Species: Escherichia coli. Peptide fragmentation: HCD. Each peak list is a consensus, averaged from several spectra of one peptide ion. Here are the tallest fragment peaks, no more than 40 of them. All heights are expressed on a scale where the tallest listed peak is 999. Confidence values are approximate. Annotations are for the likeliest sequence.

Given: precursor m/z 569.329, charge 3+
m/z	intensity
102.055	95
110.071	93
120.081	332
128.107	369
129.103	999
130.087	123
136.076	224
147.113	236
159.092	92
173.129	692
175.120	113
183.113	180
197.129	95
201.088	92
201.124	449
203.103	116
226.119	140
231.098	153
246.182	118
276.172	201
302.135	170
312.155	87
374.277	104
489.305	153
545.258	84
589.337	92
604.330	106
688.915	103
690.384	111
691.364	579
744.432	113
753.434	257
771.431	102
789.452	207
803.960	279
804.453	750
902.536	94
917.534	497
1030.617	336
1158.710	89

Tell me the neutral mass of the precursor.
1704.965 Da, which is the difference m/z − 1.00728 multiplied by 3.

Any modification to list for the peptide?
No, none to report.

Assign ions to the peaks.
102.06: Imm-E
120.08: Imm-F
129.10: y1-H2O+
130.09: y1-NH3+
147.11: y1+
173.13: a2+
183.11: b2-H2O+
201.09: internal EA
201.12: b2+
203.10: internal TE-CO
231.10: internal TE
246.18: y2+
276.17: internal FK
302.14: internal TEA
312.16: b3-H2O+
374.28: y3+
489.31: y4+
604.33: y5+
688.92: y12++
691.36: y6+
744.43: y13-H2O++
753.43: y13++
789.45: b7+
803.96: y14++
804.45: y7+
902.54: b8+
917.53: y8+
1030.62: y9+
1158.71: y10+

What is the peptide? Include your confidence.
VTEAFKIILSDDKVK
Assignment confidence: 99%
Other possibilities: none

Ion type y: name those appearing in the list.
y1, y2, y3, y4, y5, y6, y7, y8, y9, y10, y12, y13 and y14.